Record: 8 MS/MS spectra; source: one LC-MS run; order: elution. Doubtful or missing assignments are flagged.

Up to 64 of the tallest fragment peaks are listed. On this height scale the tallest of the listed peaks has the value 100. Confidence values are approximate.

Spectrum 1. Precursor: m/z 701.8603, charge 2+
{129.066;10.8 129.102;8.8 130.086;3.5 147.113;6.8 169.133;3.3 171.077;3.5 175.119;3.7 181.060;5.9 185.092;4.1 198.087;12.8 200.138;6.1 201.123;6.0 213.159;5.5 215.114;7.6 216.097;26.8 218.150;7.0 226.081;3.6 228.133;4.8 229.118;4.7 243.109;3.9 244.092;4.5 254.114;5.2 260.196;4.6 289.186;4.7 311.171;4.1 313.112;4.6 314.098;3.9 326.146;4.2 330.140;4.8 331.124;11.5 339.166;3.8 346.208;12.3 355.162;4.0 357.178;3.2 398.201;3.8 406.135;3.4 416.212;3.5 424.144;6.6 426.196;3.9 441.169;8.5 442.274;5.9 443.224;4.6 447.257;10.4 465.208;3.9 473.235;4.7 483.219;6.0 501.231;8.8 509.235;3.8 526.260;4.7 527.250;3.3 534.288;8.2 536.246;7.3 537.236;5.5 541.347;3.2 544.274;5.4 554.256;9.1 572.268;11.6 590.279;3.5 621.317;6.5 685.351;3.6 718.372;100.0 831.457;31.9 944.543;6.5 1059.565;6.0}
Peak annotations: 129.066 is b2 | 129.102 is y1-H2O | 130.086 is y1-NH3 | 147.113 is y1 | 185.092 is PS internal | 198.087 is b3-H2O | 200.138 is y2-H2O | 201.123 is y2-NH3 | 216.097 is b3 | 218.150 is y2 | 229.118 is N[Deamidated]I internal | 244.092 is QN[Deamidated] internal | 289.186 is y3 | 313.112 is SQN[Deamidated]-H2O internal | 326.146 is b4-H2O | 331.124 is SQN[Deamidated] internal | 346.208 is y4 | 357.178 is QN[Deamidated]I internal | 441.169 is b5-H2O | 447.257 is y5 | 501.231 is PSSTGA internal | 534.288 is y6 | 544.274 is a6 | 554.256 is b6-H2O | 572.268 is b6 | 621.317 is y7 | 685.351 is b7 | 718.372 is y8 | 831.457 is y9 | 944.543 is y10 | 1059.565 is y11
Best match: GASQN[Deamidated]IIPSSTGAAK
Chance of being right: 99%
Competing matches: -
Precursor error: -2.8 ppm

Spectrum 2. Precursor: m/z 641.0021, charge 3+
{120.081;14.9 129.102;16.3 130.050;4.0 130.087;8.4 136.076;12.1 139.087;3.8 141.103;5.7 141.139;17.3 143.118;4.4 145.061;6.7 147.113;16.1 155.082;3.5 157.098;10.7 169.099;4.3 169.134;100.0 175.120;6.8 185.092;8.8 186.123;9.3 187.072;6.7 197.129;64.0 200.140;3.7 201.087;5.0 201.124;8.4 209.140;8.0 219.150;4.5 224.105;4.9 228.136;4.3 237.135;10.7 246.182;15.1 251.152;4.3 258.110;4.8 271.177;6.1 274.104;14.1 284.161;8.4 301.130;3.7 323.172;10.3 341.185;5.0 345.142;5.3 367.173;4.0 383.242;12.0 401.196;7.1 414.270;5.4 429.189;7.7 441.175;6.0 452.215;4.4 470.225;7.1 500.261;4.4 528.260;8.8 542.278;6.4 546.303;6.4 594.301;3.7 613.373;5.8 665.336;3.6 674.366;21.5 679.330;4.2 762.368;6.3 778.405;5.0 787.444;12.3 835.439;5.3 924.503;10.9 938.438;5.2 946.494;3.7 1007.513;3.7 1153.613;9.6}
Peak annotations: 129.102 is y1-H2O | 130.087 is y1-NH3 | 136.076 is immonium Y | 145.061 is SG internal | 147.113 is y1 | 169.134 is a2 | 187.072 is GE internal | 197.129 is b2 | 201.087 is EA internal | 209.140 is HV-CO internal | 228.136 is GGI internal | 237.135 is HV internal | 246.182 is y2 | 251.152 is HI internal | 258.110 is GEA internal | 274.104 is SGE internal | 284.161 is b3 | 301.130 is YH internal | 323.172 is b4-H2O | 341.185 is b4 | 345.142 is ASGE internal | 367.173 is TQH internal | 383.242 is y3 | 429.189 is GAYH internal | 452.215 is b5-H2O | 470.225 is b5 | 546.303 is y4 | 674.366 is y6 | 787.444 is y7 | 924.503 is y8 | 1153.613 is y10
Best match: [Delta:H(2)C(2)]-VASGEAGGITQHIGAYHVK
Chance of being right: 85%
Competing matches: -
Precursor error: -0.5 ppm

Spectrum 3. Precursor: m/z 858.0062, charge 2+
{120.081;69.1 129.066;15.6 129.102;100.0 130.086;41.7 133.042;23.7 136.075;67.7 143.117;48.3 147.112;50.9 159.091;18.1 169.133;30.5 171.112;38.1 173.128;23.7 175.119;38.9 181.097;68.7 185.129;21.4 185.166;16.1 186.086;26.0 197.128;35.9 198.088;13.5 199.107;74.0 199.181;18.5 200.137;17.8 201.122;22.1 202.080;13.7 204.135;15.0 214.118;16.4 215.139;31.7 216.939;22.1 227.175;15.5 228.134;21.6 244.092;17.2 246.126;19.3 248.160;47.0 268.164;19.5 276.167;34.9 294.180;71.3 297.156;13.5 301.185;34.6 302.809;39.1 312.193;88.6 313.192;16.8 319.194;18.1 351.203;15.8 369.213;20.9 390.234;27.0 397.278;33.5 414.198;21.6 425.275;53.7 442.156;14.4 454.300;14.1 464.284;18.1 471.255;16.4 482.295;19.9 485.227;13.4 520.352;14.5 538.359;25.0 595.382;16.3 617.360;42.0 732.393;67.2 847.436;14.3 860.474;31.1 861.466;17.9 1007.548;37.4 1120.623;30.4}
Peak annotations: 120.081 is immonium F | 129.102 is y1-H2O | 130.086 is y1-NH3 | 143.117 is a2 | 147.112 is y1 | 171.112 is b2 | 228.134 is GAV internal | 244.092 is N[Deamidated]GA internal | 248.160 is y2 | 268.164 is b3 | 294.180 is IPT-H2O internal | 301.185 is y3-H2O | 312.193 is IPT internal | 319.194 is y3 | 351.203 is b4-H2O | 369.213 is b4 | 390.234 is y4 | 425.275 is IPTL internal | 454.300 is a5 | 464.284 is b5-H2O | 482.295 is b5 | 538.359 is PTLIL internal | 595.382 is b6 | 617.360 is y7 | 732.393 is y8 | 860.474 is y9 | 1007.548 is y10 | 1120.623 is y11
Best match: GIPTLILFKN[Deamidated]GAVAATK
Chance of being right: 98%
Competing matches: -
Precursor error: -2.9 ppm

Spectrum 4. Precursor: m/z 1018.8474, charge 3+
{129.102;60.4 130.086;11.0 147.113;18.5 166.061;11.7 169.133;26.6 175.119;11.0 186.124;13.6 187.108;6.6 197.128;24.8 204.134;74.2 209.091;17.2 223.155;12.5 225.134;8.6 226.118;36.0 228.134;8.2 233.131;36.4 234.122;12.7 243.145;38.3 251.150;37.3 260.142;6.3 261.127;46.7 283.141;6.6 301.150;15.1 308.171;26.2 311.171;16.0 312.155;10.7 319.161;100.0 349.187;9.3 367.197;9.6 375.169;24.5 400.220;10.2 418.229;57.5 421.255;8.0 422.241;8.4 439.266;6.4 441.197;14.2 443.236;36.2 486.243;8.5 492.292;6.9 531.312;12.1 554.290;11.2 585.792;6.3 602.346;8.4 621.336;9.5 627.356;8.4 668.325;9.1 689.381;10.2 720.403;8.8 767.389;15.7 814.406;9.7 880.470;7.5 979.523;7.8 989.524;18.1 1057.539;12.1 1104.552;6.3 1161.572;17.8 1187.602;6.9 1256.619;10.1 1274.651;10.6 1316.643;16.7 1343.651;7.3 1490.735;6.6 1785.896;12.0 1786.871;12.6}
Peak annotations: 129.102 is y1-H2O | 130.086 is y1-NH3 | 147.113 is y1 | 186.124 is y2-H2O | 187.108 is y2-NH3 | 197.128 is b2-CH4SO | 204.134 is y2 | 233.131 is a2 | 261.127 is b2 | 301.150 is y3-H2O | 308.171 is HLG internal | 311.171 is b3-CH4SO | 312.155 is PVD internal | 319.161 is y3 | 375.169 is b3 | 400.220 is y4-H2O | 418.229 is y4 | 439.266 is b4-CH4SO | 441.197 is PVDE internal | 531.312 is y5 | 585.792 is b10^2 | 602.346 is y6 | 668.325 is PVDELN internal | 689.381 is y7 | 814.406 is b7 | 989.524 is y11
Best match: M[Oxidation]LNKPVDELNVITC[Carbamidomethyl]HLGNGGSVSAIVN[Deamidated]GK at M+1
Chance of being right: 75%
Competing matches: -

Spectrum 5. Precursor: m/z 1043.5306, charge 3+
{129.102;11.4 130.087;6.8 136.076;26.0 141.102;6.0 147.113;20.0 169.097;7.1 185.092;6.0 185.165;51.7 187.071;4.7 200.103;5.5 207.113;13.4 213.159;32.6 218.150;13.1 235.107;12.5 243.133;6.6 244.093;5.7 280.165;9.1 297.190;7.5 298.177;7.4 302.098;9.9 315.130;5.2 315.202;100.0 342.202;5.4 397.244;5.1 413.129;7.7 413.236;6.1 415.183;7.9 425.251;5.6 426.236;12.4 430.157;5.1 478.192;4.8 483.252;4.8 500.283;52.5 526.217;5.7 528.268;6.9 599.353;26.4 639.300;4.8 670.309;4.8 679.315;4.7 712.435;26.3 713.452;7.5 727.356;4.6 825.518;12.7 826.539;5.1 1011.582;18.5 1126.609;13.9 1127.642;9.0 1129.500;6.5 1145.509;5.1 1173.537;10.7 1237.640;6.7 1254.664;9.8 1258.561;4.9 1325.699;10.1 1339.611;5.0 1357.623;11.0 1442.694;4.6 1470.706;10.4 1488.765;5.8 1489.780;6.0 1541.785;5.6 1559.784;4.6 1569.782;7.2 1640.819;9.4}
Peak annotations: 129.102 is y1-H2O | 130.087 is y1-NH3 | 136.076 is immonium Y | 141.102 is PA-CO internal | 147.113 is y1 | 169.097 is PA internal | 185.092 is PS internal | 185.165 is a2 | 187.071 is GE internal | 200.103 is AQ internal | 207.113 is AY-CO internal | 213.159 is b2 | 218.150 is y2 | 235.107 is AY internal | 243.133 is IE internal | 244.093 is QD internal | 297.190 is y3-H2O | 298.177 is y3-NH3 | 302.098 is EN[Deamidated]G internal | 315.130 is AQD internal | 315.202 is y3 | 342.202 is b3 | 397.244 is PSIV internal | 415.183 is IEN[Deamidated]G internal | 425.251 is y4-H2O | 426.236 is y4-NH3 | 430.157 is QDGE internal | 478.192 is YAQD internal | 483.252 is y5-NH3 | 500.283 is y5 | 599.353 is y6 | 670.309 is b13-H2O^2 | 679.315 is b13^2 | 712.435 is y7 | 825.518 is y8 | 1011.582 is y10 | 1126.609 is y11 | 1173.537 is b11 | 1237.640 is y12-NH3 | 1254.664 is y12 | 1325.699 is y13 | 1339.611 is b13-H2O | 1357.623 is b13 | 1470.706 is b14 | 1488.765 is y14 | 1489.780 is y14 iso1 | 1541.785 is y15-H2O | 1569.782 is b15 | 1640.819 is b16
Best match: VIEN[Deamidated]GEGDRTTPSIVAYAQDGEILVGQPAK
Chance of being right: 85%
Competing matches: -
Precursor error: +0.8 ppm

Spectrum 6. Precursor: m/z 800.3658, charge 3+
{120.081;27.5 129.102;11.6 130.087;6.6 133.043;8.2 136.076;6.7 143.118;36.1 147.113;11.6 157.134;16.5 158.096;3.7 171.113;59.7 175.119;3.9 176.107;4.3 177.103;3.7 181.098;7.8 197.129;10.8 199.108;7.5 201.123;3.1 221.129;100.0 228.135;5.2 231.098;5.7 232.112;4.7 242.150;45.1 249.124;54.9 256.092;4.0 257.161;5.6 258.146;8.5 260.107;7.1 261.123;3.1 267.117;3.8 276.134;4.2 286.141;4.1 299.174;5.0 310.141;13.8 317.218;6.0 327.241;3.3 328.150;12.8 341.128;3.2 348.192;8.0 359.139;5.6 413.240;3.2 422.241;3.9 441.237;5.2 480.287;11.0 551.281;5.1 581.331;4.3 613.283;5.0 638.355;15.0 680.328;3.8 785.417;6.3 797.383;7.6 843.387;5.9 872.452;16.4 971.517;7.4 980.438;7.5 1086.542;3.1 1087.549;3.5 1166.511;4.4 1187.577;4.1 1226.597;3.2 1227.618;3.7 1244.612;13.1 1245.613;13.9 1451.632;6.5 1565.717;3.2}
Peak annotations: 120.081 is immonium F | 129.102 is y1-H2O | 130.087 is y1-NH3 | 133.043 is immonium C(cam) | 136.076 is immonium Y | 147.113 is y1 | 221.129 is a2 | 249.124 is b2 | 257.161 is y2-H2O | 258.146 is y2-NH3 | 286.141 is LGD internal | 310.141 is PTE-H2O internal | 328.150 is PTE internal | 341.128 is C[Carbamidomethyl]PT-H2O internal | 348.192 is b3 | 359.139 is C[Carbamidomethyl]PT internal | 422.241 is y3 | 441.237 is PTEL internal | 551.281 is y4 | 613.283 is PTELGD internal | 680.328 is y5 | 843.387 is y6 | 980.438 is y7 | 1166.511 is y9 | 1451.632 is y12
Best match: TFVC[Carbamidomethyl]PTELGDLADHYEEFQK
Chance of being right: 99%
Competing matches: -
Precursor error: -1.3 ppm; Termini: one end was not made by the enzyme

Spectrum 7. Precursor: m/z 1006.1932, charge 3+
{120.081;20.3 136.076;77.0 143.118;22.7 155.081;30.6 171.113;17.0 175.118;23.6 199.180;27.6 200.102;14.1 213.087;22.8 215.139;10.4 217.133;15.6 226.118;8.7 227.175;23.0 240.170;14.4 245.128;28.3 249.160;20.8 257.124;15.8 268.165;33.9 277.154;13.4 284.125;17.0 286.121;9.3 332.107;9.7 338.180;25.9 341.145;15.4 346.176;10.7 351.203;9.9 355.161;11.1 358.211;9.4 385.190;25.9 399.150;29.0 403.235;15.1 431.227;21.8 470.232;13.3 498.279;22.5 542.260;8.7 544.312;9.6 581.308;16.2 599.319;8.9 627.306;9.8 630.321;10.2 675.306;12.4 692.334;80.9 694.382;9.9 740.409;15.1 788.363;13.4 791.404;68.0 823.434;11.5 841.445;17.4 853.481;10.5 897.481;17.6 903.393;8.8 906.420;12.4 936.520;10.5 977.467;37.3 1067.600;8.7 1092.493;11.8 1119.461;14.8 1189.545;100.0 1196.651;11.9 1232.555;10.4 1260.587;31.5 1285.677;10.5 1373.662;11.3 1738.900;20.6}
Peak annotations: 136.076 is immonium Y | 143.118 is GL-CO internal | 155.081 is PG internal | 171.113 is GL internal | 175.118 is y1 | 199.180 is a2 | 213.087 is PD internal | 215.139 is LT internal | 226.118 is PQ internal | 227.175 is b2 | 249.160 is LY-CO internal | 277.154 is LY internal | 284.125 is EPG internal | 286.121 is PGM internal | 338.180 is y2 | 355.161 is PQE internal | 385.190 is PGMV internal | 399.150 is PDAD internal | 599.319 is PGMVLT internal | 675.306 is y5-NH3 | 692.334 is y5 | 791.404 is y6 | 853.481 is b8 | 906.420 is y7 | 936.520 is b9-H2O | 977.467 is y8 | 1092.493 is y9 | 1189.545 is y10 | 1196.651 is b11 | 1260.587 is y11 | 1373.662 is y12
Best match: ILEPGMVLTIEP[Oxidation]GLYIAPDADVPQEYR at M+1
Chance of being right: 90%
Competing matches: -

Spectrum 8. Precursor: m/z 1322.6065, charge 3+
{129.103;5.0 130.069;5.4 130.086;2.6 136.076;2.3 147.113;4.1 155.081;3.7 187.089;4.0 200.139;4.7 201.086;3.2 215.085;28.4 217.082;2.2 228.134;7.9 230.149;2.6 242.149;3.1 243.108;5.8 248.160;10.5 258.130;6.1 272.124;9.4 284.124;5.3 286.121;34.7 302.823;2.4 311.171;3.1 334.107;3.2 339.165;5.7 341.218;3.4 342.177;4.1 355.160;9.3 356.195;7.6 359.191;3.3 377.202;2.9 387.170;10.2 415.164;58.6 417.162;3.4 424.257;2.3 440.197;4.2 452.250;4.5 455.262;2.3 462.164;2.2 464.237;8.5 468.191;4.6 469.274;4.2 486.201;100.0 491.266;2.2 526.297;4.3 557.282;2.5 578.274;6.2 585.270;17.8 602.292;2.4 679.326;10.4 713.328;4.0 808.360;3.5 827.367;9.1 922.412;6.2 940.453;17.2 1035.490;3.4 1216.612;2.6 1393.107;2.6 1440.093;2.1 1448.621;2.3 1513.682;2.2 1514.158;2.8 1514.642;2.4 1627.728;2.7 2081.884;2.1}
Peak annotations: 129.103 is y1-H2O | 130.069 is a1 | 130.086 is y1-NH3 | 147.113 is y1 | 187.089 is a2 | 200.139 is VQ-CO internal | 201.086 is AE internal | 215.085 is b2 | 217.082 is SE internal | 228.134 is VQ internal | 230.149 is y2-H2O | 242.149 is LQ internal | 243.108 is QN internal | 248.160 is y2 | 258.130 is a3 | 272.124 is AEA internal | 286.121 is b3 | 334.107 is SMD internal | 341.218 is NLL internal | 342.177 is VQN internal | 356.195 is QNL internal | 359.191 is y3-H2O | 377.202 is y3 | 387.170 is a4 | 415.164 is b4 | 455.262 is VQNL internal | 462.164 is QSMD internal | 464.237 is y4 | 468.191 is b5-H2O | 469.274 is QNLL internal | 486.201 is b5 | 578.274 is y5 | 585.270 is b6 | 679.326 is y6 | 713.328 is b7 | 808.360 is y7 | 827.367 is b8 | 922.412 is y8 | 940.453 is b9 | 1035.490 is y9 | 1393.107 is y23^2 | 1448.621 is y24-NH3^2 | 1513.682 is y25^2
Best match: [Delta:H(2)C(2)]-MGAEAVQNLLQSMDLEQEC[Carbamidomethyl]ETLREELNETNSETK
Chance of being right: 90%
Competing matches: -
Precursor error: +0.0 ppm

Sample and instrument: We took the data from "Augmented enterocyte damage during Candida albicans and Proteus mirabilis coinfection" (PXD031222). Species listed for the study: Candida albicans and Proteus mirabilis HI4320. The enzyme used for digestion was trypsin. The peptides were measured on Q Exactive HF.